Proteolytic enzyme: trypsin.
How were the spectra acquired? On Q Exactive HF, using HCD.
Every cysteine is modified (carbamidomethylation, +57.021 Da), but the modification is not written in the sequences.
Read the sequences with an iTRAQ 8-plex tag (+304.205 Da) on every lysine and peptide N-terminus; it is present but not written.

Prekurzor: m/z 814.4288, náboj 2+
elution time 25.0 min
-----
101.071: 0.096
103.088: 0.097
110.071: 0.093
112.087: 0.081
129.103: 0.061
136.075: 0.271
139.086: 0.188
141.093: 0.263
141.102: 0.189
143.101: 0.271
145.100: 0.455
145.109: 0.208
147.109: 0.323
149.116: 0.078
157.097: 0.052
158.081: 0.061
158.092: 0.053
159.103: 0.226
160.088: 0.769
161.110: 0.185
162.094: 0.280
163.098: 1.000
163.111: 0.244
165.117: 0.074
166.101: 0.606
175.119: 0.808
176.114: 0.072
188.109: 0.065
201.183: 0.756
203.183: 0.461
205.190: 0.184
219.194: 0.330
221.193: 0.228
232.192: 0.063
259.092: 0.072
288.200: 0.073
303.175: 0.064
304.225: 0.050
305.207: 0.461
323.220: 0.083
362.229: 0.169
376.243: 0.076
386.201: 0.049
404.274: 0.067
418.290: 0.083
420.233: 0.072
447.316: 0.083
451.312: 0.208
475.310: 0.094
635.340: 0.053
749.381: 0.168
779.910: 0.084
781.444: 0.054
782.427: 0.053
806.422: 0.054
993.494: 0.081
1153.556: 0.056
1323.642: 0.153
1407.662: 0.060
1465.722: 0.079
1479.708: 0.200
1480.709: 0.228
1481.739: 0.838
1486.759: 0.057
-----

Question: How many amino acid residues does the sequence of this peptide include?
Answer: Number of residues: 12.

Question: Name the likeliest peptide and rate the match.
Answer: GLCGGYNTNVIR [high]

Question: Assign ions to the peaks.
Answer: 112.087 imm(R-NH3) | 136.075 imm(Y) | 158.092 y1-NH3 | 175.119 y1 | 288.200 y2 | 305.207 tag ion | 362.229 b1 | 447.316 a2 | 475.310 b2 | 635.340 b3 | 749.381 b5 | 993.494 y9 | 1323.642 b10-NH3

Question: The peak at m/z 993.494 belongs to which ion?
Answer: m/z: 993.494 | Ion: y9 | Description: the last 9 residues (GGYNTNVIR), charge 1+

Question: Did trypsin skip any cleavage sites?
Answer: It has none.

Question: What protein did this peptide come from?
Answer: ATP synthase gamma chain (atpG, B0JWV2), residues 88 to 99.

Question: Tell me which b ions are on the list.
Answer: b1, b2, b3 and b5.